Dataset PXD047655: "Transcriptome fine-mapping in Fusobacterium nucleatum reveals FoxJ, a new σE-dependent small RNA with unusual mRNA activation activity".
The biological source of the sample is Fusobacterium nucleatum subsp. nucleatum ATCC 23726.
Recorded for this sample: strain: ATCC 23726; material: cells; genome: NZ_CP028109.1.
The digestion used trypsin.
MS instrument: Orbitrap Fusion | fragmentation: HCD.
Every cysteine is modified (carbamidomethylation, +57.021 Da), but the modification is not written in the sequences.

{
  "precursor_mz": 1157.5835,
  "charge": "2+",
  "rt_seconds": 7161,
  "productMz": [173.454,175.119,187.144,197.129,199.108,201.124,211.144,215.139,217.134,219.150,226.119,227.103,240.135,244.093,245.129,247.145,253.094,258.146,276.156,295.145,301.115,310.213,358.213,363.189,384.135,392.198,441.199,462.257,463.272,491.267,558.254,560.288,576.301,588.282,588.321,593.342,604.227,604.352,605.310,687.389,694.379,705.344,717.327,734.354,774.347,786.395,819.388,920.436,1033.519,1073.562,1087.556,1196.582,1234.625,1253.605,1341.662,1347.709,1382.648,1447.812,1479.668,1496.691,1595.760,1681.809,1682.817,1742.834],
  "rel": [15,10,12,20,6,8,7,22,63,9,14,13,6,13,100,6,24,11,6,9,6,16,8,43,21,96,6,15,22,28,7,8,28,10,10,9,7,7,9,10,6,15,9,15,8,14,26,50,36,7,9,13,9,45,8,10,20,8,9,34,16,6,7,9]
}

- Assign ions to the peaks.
  y2+ +EK 276.16
y3+ +S 363.19
y4+ +V 462.26
y5+ +N 576.30
y6+ +E 705.34
y7+ +N 819.39
y8+ +T 920.44
y9+ +L 1033.52
y10+ +Y 1196.58
y11+ +G 1253.61
y12+ +E 1382.65
y13+ +N 1496.69
y14+ +V 1595.76
y15+ +F 1742.83
b2+ +LT 215.14
y2-H2O+ 258.15
y13-NH3+ 1479.67
b2-H2O+ 197.13
b3-H2O+ 310.21
a2+ 187.14
int NEG 301.12
int IPF 358.21
int PFF 392.20
int PFFV 491.27
int PFFVN 605.31
int PFFVNE 734.35

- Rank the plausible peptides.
    LTIPFFVNEGYLTNENVSEK: 99%

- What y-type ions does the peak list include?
  y2, y3, y4, y5, y6, y7, y8, y9, y10, y11, y12, y13, y14 and y15.